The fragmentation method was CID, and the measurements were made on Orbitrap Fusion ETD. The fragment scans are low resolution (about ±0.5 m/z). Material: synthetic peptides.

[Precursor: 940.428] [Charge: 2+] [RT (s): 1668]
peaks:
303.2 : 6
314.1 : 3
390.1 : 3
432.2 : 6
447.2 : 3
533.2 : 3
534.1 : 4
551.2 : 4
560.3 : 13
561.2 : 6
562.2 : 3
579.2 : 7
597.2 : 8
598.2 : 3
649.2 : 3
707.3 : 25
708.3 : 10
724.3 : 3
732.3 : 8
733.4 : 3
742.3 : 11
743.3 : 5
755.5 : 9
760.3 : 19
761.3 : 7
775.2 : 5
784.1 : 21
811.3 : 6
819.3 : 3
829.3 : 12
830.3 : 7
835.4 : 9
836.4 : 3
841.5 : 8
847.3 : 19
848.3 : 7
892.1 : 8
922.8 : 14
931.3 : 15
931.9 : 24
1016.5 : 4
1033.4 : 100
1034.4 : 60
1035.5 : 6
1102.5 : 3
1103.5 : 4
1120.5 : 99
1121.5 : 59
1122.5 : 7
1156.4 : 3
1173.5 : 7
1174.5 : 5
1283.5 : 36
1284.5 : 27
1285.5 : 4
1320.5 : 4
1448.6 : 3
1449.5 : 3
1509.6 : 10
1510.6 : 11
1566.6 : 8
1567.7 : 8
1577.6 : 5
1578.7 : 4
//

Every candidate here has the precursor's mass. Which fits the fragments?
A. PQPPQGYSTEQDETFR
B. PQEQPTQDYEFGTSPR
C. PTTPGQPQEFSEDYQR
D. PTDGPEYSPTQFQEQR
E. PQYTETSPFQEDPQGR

D

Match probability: 99%
Ion assignments: 303.2 y2, 314.1 b3, 432.2 y3, 560.3 y4, 579.2 b6-H2O, 597.2 b6, 598.2 b6 isotope, 707.3 y5, 708.3 y5 isotope, 732.3 a7, 742.3 b7-H2O, 743.3 b7-H2O isotope, 755.5 y12^2, 760.3 b7, 761.3 b7 isotope, 784.1 y13^2, 819.3 a8, 829.3 b8-H2O, 835.4 y6, 836.4 y6 isotope, 841.5 y14^2, 847.3 b8, 848.3 b8 isotope, 931.3 p-H2O^2, 1016.5 y8-NH3, 1033.4 y8, 1034.4 y8 isotope, 1102.5 y9-H2O, 1103.5 y9-NH3, 1120.5 y9, 1121.5 y9 isotope, 1156.4 b11-NH3, 1173.5 b11, 1174.5 b11 isotope, 1283.5 y10, 1284.5 y10 isotope, 1320.5 b12, 1448.6 b13, 1449.5 b13 isotope, 1509.6 y12, 1510.6 y12 isotope, 1566.6 y13, 1567.7 y13 isotope, 1577.6 b14, 1578.7 b14 isotope